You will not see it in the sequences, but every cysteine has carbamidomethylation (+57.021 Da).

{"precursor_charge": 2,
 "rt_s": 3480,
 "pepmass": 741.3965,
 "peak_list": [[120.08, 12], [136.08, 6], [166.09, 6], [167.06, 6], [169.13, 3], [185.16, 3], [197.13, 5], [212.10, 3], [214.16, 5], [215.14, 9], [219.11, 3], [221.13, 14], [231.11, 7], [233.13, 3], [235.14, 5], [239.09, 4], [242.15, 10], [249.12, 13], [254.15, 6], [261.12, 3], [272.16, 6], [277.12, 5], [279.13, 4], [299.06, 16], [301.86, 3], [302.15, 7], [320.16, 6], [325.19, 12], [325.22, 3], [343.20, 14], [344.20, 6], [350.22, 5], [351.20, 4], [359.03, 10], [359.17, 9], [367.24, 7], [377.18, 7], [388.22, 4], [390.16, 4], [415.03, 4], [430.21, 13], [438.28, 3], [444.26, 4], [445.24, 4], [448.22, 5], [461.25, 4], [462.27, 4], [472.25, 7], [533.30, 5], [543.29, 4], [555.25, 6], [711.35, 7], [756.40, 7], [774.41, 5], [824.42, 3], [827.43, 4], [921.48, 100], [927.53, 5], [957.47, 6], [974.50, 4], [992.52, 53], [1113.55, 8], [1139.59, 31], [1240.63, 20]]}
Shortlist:
1) AGITFAPIRPYEF 0.99
Chemical formula: C72H104N16O18; Precursor mass error: +4.7 ppm; Intensity explained: 73%; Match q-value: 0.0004; Precursor neutral mass: 1480.778 Da; Order taken from the database: A1-I3, P10-E12
Interpreted peaks: imm(F) = 120.08; imm(Y) = 136.08; y1 = 166.09; int. IT-H2O = 197.13; a3 = 214.16; int. IT = 215.14; int. FA = 219.11; int. TF-CO = 221.13; int. TF-H2O = 231.11; int. PY-CO = 233.13; b3 = 242.15; int. TF = 249.12; int. GIT-H2O = 254.15; int. PY = 261.12; int. GIT = 272.16; y2-H2O = 277.12; int. TFA-H2O = 302.15; int. TFA = 320.16; b4-H2O = 325.19; b4 = 343.20; int. PIR = 367.24; int. PYE = 390.16; int. APIR = 438.28; y7++ = 461.25; b5-H2O = 472.25; b6-H2O = 543.29; y4 = 555.25; y5 = 711.35; int. PIRPYE = 756.40; y6 = 824.42; y7 = 921.48; b9 = 927.53; y8-H2O = 974.50; y8 = 992.52; y9 = 1139.59; y10 = 1240.63

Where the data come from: Protease for the digest: trypsin. The measurements used Q Exactive as the mass spectrometer and HCD for fragmentation.